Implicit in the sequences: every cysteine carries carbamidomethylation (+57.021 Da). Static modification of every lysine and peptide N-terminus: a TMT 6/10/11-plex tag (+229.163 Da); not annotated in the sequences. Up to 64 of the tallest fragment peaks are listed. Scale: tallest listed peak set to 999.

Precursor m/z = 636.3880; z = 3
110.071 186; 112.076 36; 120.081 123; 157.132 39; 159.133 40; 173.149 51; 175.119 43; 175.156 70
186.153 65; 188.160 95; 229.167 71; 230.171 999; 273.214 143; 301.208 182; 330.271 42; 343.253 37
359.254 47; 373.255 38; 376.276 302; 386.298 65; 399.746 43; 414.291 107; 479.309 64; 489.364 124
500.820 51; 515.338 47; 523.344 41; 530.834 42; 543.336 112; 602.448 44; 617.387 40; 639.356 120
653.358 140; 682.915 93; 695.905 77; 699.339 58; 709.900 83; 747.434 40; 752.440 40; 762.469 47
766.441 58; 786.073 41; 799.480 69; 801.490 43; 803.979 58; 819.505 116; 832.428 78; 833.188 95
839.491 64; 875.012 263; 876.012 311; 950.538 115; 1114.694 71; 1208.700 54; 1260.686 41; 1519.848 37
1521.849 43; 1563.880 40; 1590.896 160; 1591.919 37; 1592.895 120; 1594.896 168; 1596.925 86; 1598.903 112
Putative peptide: ALEGKMGCLLK
Probability: 99%
Modified residues: only the fixed ones
Elemental formula: C76[13C]12H154N17[15N]3O21S2
Calculated mass: 1906.1352 Da
Error: +3.6 ppm
Bonds covered: 9 of 10
Source protein: Lupus La protein homolog (Ssb, P32067)
Protein positions: 224-234
Neutral mass: 1906.142 Da
Residues whose order the peaks leave open: G4-K5
Identified fragments:
  230.171 intact tag
  376.276 y1
  301.208 b1
  273.214 a1
  653.358 b8++
  489.364 y2
  819.505 y5
  950.538 y6
  543.336 b3
  414.291 b2
  682.915 y8++
  709.900 b9++
  386.298 a2
  479.309 b5++
  766.441 b10++
  803.979 y10++
  515.338 a3
  762.469 y4
  359.254 y1-NH3
  602.448 y3
  747.434 y9++

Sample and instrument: In terms of species, the sample is from Mus musculus. Conditions of this sample: strain: C3H/10T1/2; material: cell lysate; extract: 4xS1m aptamer RNA pulldown, RNase A eluate. enzyme=trypsin. Acquisition details: instrument LTQ Orbitrap Elite, fragmentation HCD.